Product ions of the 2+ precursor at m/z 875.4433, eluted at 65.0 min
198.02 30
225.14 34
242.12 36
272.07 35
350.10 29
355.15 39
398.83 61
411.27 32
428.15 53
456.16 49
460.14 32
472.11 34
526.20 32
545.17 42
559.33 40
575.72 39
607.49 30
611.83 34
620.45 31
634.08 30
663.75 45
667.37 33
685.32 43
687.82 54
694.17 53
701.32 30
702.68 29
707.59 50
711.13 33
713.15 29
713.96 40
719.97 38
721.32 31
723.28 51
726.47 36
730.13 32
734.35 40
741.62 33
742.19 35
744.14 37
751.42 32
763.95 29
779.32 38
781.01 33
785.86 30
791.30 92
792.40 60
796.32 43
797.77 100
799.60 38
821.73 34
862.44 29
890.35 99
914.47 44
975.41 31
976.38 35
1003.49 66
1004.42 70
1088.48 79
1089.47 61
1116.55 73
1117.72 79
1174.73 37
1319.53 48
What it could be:
1) RVGDFSEVLIGGGSGSAAA (high, 90%)
Chemical formula: C74H120N22O27
Calculated monoisotopic mass: 1748.8693 Da
Explained intensity: 23%
Cleavage: one end was not made by the enzyme
Stretches of unproven order: R1-D4, F5-S6, G11-A19
Fragment assignments: 428.15 b4, 634.08 y9, 791.30 b7, 792.40 b7 M+1, 862.44 a8, 890.35 b8, 1003.49 b9, 1088.48 y13, 1089.47 y13 M+1, 1116.55 b10

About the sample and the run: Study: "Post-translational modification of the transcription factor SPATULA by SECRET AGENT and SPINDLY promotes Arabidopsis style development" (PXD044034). Sample organism: Arabidopsis thaliana. The sample: material: inflorescence. The proteins had been digested by trypsin. The instrument in this experiment was Orbitrap Fusion; ions were fragmented by HCD. MS2 resolution: low (0.5 m/z tolerance).